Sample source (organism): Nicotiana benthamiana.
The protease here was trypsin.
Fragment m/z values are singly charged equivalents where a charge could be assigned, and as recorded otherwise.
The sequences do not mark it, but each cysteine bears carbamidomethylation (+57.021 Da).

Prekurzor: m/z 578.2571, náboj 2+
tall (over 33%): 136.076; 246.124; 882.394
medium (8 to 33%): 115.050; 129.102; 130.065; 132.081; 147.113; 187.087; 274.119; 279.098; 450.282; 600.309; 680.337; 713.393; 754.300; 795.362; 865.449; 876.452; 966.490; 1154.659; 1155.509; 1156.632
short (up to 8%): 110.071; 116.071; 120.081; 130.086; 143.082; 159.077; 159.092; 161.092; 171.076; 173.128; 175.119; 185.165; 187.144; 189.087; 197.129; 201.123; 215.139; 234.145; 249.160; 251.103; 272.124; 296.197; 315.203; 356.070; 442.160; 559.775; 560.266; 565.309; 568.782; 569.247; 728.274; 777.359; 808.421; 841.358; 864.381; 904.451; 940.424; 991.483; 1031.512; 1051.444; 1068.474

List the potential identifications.
SWSDDDFRK - 99%

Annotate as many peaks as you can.
y1: 147.11
y3: 450.28
y4: 565.31
y5: 680.34
y6: 795.36
y7: 882.39
y8: 1068.47
b2: 274.12
y1-H2O: 129.10
y1-NH3: 130.09
y6-H2O: 777.36
y7-H2O: 864.38
y8-NH3: 1051.44
a2: 246.12
parent-H2O^2+: 569.25
parent: 1155.51
imm F: 120.08
imm W: 159.09

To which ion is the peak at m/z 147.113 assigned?
The peak at m/z 147.113 belongs to y1, i.e. the last residue (K), charge 1+.

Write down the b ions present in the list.
b2.